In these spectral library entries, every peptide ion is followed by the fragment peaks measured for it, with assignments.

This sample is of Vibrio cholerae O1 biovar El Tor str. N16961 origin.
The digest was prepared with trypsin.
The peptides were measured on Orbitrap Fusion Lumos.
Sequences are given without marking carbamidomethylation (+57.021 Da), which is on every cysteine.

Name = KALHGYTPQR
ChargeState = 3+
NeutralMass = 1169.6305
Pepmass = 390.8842
ProductMz | abundance | ion
----- | ----- | -----
108.33 | 1.1 | 
110.07 | 9.5 | H immonium
120.08 | 2.3 | 
122.08 | 1.5 | 
129.10 | 5.7 | 
133.41 | 1.3 | 
136.08 | 4.5 | Y immonium
148.75 | 2.0 | 
148.75 | 3.6 | 
149.02 | 100.0 | 
167.03 | 18.4 | 
175.12 | 4.7 | y1
182.81 | 1.6 | 
193.10 | 1.6 | 
200.62 | 3.3 | y3^2+
203.13 | 2.3 | 
209.85 | 1.8 | 
217.13 | 2.1 | b4-NH3^2+
220.91 | 1.5 | 
223.06 | 4.5 | 
224.00 | 1.6 | 
225.06 | 4.2 | 
272.17 | 2.7 | 
279.16 | 5.2 | 
283.05 | 1.9 | 
286.15 | 2.3 | y2-NH3
287.16 | 1.8 | 
296.88 | 3.4 | 
301.06 | 3.6 | 
307.76 | 2.3 | 
313.18 | 3.9 | 
320.93 | 1.8 | 
322.19 | 2.8 | int ALH
356.07 | 8.7 | 
357.07 | 2.1 | 
358.07 | 5.8 | 
373.88 | 3.3 | 
400.23 | 9.6 | y3
429.72 | 4.4 | y7^2+
501.27 | 4.0 | y4
721.36 | 7.5 | y6
Match confidence: 99%

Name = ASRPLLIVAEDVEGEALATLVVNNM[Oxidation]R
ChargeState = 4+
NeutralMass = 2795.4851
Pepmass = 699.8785
ProductMz | abundance | ion
----- | ----- | -----
102.06 | 7.3 | E immonium
120.08 | 30.4 | 
136.08 | 6.9 | 
147.11 | 8.2 | 
157.13 | 8.2 | 
171.11 | 9.3 | 
173.09 | 13.6 | 
176.11 | 17.4 | 
185.13 | 9.0 | 
201.09 | 20.6 | 
213.16 | 7.2 | 
215.14 | 7.3 | 
221.13 | 38.4 | 
231.11 | 26.3 | 
249.12 | 23.4 | 
258.11 | 16.1 | int GEA
262.15 | 7.7 | 
302.15 | 21.5 | 
310.18 | 17.6 | 
316.11 | 21.5 | int AED
369.14 | 7.4 | 
376.25 | 15.5 | b7^2+
415.18 | 12.9 | int VAED
425.20 | 11.9 | 
425.78 | 15.0 | b8^2+
436.20 | 6.9 | y3
461.30 | 10.9 | b9^2+
486.24 | 15.2 | y4-CH4SO
538.29 | 9.5 | 
547.28 | 9.9 | 
550.24 | 29.3 | y4
583.35 | 7.5 | 
585.31 | 26.2 | y5-CH4SO
638.40 | 46.1 | b6
646.36 | 11.2 | 
649.31 | 53.3 | y5
667.33 | 12.3 | 
682.34 | 6.7 | 
684.38 | 28.6 | y6-CH4SO
717.40 | 10.3 | 
723.49 | 12.3 | a7
748.38 | 52.3 | y6
751.48 | 100.0 | b7
778.37 | 9.2 | 
795.39 | 24.6 | 
797.47 | 9.3 | 
804.42 | 17.1 | 
822.56 | 10.7 | a8
850.55 | 46.7 | b8
861.46 | 18.7 | y7
871.51 | 9.9 | 
894.45 | 9.9 | 
898.52 | 15.3 | y8-CH4SO
917.51 | 7.5 | 
921.59 | 19.6 | b9
951.48 | 56.2 | 
962.51 | 27.8 | y8
969.55 | 13.2 | y9-CH4SO
1033.55 | 24.9 | y9
1080.52 | 32.2 | 
1146.64 | 8.2 | y10
1151.56 | 63.8 | 
1165.66 | 31.6 | b11
1252.61 | 10.8 | 
Match confidence: 99%

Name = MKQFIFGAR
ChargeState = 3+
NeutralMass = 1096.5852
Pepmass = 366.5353
ProductMz | abundance | ion
----- | ----- | -----
101.07 | 5.9 | Q immonium
104.05 | 12.0 | M immonium
110.07 | 8.2 | 
112.09 | 2.9 | R-NH3 immonium
115.09 | 4.1 | 
116.07 | 2.9 | 
120.08 | 78.7 | F immonium
129.07 | 3.4 | int GA
129.10 | 21.4 | 
130.09 | 4.3 | 
136.08 | 4.9 | 
147.11 | 8.2 | 
158.09 | 15.1 | y1-NH3
175.12 | 35.3 | y1
197.13 | 3.2 | 
201.12 | 3.9 | 
205.10 | 10.5 | int FG
215.14 | 2.8 | 
222.13 | 3.3 | 
225.63 | 4.0 | y4^2+
229.13 | 5.6 | y2-NH3
230.14 | 3.2 | 
231.11 | 3.2 | 
233.17 | 5.5 | 
245.63 | 4.5 | 
246.12 | 6.3 | 
246.15 | 6.4 | y2
248.14 | 5.1 | int QF-CO
254.14 | 9.1 | 
258.12 | 3.5 | 
260.14 | 7.0 | b2
267.15 | 3.2 | 
268.14 | 6.2 | b4^2+
276.13 | 11.0 | int QF
279.66 | 3.6 | 
285.16 | 3.2 | 
286.15 | 10.0 | y3-NH3
288.17 | 9.3 | 
303.18 | 57.2 | y3
310.68 | 5.2 | 
311.18 | 6.0 | 
345.16 | 4.4 | 
353.22 | 3.9 | 
376.23 | 4.0 | 
388.20 | 9.6 | b3
389.21 | 4.2 | b6-H2O^2+
404.23 | 3.3 | int KQF
407.21 | 3.2 | 
414.21 | 4.8 | 
415.20 | 3.3 | 
416.20 | 3.1 | 
432.22 | 13.7 | 
433.22 | 13.7 | y4-NH3
450.25 | 100.0 | y4
456.27 | 7.2 | 
460.31 | 3.6 | 
488.32 | 3.7 | 
489.32 | 6.9 | 
507.28 | 2.9 | 
518.24 | 4.3 | b4-NH3
535.27 | 16.5 | b4
563.33 | 5.6 | y5
710.40 | 4.5 | y6
838.46 | 3.9 | y7
Match confidence: 98%

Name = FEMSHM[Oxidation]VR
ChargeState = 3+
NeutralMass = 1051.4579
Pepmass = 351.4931
ProductMz | abundance | ion
----- | ----- | -----
102.06 | 8.1 | E immonium
104.05 | 9.1 | M immonium
110.07 | 42.4 | H immonium
116.07 | 7.8 | 
120.08 | 100.0 | F immonium
128.11 | 7.8 | 
129.10 | 45.0 | 
130.09 | 15.3 | 
130.10 | 5.3 | 
136.08 | 31.8 | 
142.06 | 6.2 | 
143.12 | 18.5 | 
147.11 | 33.6 | 
158.09 | 5.6 | y1-NH3
161.09 | 6.1 | 
166.06 | 4.6 | 
167.08 | 8.3 | 
173.13 | 23.3 | 
175.12 | 33.4 | y1
183.11 | 6.3 | 
185.09 | 8.4 | 
185.16 | 12.3 | 
186.09 | 5.7 | 
187.14 | 7.8 | 
201.09 | 7.6 | 
201.12 | 18.4 | 
217.14 | 4.3 | 
225.10 | 5.1 | 
233.09 | 5.2 | 
235.11 | 4.3 | 
239.12 | 8.1 | 
244.17 | 5.6 | 
246.18 | 13.0 | 
247.64 | 14.2 | y4-CH4SO^2+
249.12 | 5.0 | a2
251.15 | 7.1 | 
274.19 | 6.5 | y2
279.64 | 6.5 | y4^2+
282.15 | 5.0 | 
290.16 | 4.5 | 
291.16 | 8.7 | 
334.15 | 12.5 | 
357.22 | 14.6 | 
359.16 | 4.9 | 
360.20 | 6.0 | 
375.23 | 5.1 | 
391.20 | 4.7 | 
403.23 | 7.7 | 
412.20 | 7.8 | 
421.22 | 7.2 | y3
430.23 | 5.3 | 
440.26 | 7.2 | 
446.26 | 9.2 | 
494.28 | 8.1 | y4-CH4SO
502.30 | 21.0 | 
506.23 | 8.6 | 
533.33 | 4.7 | 
581.32 | 16.5 | y5-CH4SO
600.34 | 7.4 | 
603.35 | 19.1 | 
645.31 | 5.8 | y5
652.34 | 10.4 | 
700.78 | 4.6 | 
737.40 | 6.8 | 
Match confidence: 99%